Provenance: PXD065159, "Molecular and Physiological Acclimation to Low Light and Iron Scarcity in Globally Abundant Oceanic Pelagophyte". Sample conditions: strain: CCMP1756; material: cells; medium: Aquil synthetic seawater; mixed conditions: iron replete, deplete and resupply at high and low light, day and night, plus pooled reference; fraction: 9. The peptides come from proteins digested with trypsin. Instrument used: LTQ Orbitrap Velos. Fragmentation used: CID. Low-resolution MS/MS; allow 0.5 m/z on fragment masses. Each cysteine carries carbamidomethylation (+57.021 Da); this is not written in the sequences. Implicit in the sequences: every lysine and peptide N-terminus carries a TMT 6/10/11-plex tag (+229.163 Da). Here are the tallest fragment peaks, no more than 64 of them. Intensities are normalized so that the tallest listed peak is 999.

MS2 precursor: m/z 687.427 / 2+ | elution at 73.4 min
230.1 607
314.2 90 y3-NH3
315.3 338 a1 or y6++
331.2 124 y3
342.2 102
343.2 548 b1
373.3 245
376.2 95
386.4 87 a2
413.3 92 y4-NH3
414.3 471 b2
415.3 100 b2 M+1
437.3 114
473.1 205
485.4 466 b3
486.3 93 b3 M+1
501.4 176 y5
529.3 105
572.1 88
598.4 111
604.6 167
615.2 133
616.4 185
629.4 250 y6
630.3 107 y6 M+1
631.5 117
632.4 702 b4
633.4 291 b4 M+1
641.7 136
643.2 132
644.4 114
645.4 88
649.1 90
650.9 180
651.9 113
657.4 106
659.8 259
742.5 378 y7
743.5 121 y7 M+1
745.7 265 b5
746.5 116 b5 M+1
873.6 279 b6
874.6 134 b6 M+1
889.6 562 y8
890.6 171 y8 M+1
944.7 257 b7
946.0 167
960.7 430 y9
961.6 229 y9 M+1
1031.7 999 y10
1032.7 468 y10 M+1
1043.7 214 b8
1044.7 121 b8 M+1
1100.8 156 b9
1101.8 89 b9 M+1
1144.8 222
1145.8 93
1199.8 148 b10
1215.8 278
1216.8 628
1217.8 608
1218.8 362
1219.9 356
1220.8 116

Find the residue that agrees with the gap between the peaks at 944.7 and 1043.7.
Difference 99.0, in line with valine (V) (residue mass 99.1).

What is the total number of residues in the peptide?
Peptide length = 11 residues.

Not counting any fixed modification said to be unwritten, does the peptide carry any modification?
None to report.

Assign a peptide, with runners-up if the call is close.
LAAFLQAVGVR
Reliability: 99%
Could also be: none in contention

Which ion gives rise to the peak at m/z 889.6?
Ion: y8. m/z: 889.6. Corresponds to the last 8 residues (FLQAVGVR), charge 1+.

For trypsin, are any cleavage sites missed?
Zero.

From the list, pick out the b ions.
b1, b2, b3, b4, b5, b6, b7, b8, b9 and b10.

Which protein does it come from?
EF-hand domain-containing protein (PECAL_3P27120, A0A8J2SIH8), residues 572 to 582.